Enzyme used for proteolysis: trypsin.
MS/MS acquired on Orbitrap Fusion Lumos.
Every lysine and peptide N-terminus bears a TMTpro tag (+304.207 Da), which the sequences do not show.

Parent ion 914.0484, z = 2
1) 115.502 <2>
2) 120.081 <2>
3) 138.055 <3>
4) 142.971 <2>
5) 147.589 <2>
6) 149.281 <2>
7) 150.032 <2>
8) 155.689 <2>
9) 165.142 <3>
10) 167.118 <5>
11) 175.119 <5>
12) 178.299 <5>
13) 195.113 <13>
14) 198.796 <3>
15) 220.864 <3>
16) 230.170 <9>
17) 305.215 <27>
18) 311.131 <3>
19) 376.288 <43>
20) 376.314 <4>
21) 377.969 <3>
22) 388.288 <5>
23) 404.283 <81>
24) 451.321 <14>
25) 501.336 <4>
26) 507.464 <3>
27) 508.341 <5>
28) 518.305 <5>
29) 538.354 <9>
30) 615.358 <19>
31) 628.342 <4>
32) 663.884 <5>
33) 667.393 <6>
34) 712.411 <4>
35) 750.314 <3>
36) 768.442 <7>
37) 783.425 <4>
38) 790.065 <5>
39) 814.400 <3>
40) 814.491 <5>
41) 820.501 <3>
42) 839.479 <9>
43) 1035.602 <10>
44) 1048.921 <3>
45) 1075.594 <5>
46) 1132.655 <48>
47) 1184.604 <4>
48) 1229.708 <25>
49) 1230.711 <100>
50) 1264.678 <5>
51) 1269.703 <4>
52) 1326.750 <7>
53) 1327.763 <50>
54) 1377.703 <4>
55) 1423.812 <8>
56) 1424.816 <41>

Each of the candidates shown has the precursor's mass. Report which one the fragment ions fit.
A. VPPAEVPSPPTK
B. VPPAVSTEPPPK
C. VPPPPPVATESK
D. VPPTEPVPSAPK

Option C. b and y ions matched to peaks: 9 for A, 9 for B, 16 for C and 9 for D.

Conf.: almost certain, 99%
Annotated peaks: {"167.118": "PP-CO internal", "195.113": "PP internal", "305.215": "cleaved tag", "376.288": "a1", "404.283": "b1", "451.321": "y1", "501.336": "b2", "518.305": "y7++", "538.354": "y2", "615.358": "y9++", "663.884": "y10++", "667.393": "y3", "712.411": "y11++", "768.442": "y4", "839.479": "y5", "1035.602": "y7", "1132.655": "y8", "1229.708": "y9", "1326.750": "y10", "1423.812": "y11"}